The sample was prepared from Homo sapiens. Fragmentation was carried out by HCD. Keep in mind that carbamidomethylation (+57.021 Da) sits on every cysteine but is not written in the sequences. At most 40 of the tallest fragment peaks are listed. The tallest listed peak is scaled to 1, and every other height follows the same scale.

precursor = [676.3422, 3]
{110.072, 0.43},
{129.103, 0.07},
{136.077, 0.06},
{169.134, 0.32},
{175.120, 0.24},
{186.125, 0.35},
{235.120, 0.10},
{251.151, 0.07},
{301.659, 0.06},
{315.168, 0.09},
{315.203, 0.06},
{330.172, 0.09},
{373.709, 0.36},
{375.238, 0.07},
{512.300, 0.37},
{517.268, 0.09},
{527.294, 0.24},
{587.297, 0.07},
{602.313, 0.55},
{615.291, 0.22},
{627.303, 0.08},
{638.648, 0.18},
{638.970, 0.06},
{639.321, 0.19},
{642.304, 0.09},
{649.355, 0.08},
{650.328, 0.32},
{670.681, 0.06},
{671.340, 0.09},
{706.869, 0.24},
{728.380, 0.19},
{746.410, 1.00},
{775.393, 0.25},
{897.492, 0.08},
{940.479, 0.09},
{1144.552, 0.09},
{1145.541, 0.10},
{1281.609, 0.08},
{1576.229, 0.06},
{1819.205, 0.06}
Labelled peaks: y1 = 175.120 | y3 = 375.238 | y4 = 512.300 | y5 = 649.355 | y6 = 746.410 | y6++ = 373.709 | y8 = 940.479 | y9++ = 527.294 | y11++ = 650.328 | y12++ = 706.869 | y13++ = 775.393 | y16+++ = 638.648 | b3 = 315.168 | b5 = 615.291 | b6 = 728.380 | b10 = 1144.552 | b11 = 1281.609 | a5 = 587.297 | internal HP = 235.120 | internal HL = 251.151 | H immonium = 110.072 | Y immonium = 136.077
Peptide: LSNYHLMDLGHPHHSIR
Match confidence: 0.99
Modified residues: none
Elemental formula: C89H135N29O24S
Intensity explained: 66%
Species: Homo sapiens
Neutral mass: 2026.005 Da